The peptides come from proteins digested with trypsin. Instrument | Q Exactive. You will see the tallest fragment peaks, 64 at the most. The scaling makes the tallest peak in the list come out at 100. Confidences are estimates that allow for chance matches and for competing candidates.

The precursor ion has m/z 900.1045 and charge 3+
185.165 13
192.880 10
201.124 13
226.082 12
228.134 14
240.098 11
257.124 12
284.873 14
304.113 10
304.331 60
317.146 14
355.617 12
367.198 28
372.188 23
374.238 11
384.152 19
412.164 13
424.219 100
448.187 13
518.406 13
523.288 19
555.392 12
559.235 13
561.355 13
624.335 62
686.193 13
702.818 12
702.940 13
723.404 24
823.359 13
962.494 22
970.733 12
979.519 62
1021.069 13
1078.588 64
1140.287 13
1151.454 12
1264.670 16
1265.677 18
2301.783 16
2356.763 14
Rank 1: ASTGMFPNGDTINQWVQQVTVGGYK, 0.90
Mods: none | Chemical formula: C119H180N32O38S | Error: +2.2 ppm | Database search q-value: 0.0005 | Peptide ends: one end was not made by the enzyme | Order taken from the database: A1-G4, F6-Q14, G23-K25
Annotated peaks:
- 201.124: internal VT
- 228.134: internal IN
- 257.124: internal QQ
- 317.146: b4
- 367.198: y3
- 384.152: internal PNGD
- 424.219: y4
- 448.187: b5
- 523.288: y5
- 624.335: y6
- 723.404: y7
- 962.494: y9-NH3
- 979.519: y9
- 1078.588: y10
- 1264.670: y11
- 1265.677: y11 isotope